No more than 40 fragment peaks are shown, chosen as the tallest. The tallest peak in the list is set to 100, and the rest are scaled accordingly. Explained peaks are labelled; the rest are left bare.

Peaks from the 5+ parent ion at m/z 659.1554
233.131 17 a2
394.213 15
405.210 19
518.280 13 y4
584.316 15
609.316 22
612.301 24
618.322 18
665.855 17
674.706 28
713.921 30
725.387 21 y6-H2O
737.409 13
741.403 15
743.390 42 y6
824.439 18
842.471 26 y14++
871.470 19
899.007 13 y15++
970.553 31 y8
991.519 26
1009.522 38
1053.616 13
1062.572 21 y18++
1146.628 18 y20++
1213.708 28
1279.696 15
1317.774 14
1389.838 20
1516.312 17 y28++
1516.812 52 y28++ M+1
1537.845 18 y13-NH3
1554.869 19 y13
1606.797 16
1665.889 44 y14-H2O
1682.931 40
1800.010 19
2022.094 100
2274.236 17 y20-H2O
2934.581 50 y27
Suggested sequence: M(ox)IPGGLSEAKPATPEIQ(deam)EIVDKVKPQLEEK
ID confidence: 0.50
Close rivals: MIP(ox)GGLSEAKPATPEIQ(deam)EIVDKVKPQLEEK (prob. 0.30)
Precursor neutral mass: 3290.741 Da

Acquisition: In terms of species, the sample is from Homo sapiens. Biopsies lysed in HEN buffer with NBF-Cl; persulfidated proteins enriched (dimedone-based switch) or total proteome after methanol/chloroform precipitation; trypsin digestion, HLB desalting; nanoLC C18 gradient, timsTOF Pro 2 PASEF DDA; PEAKS Online. Proteolytic enzyme: trypsin. Recorded on timsTOF Pro 2.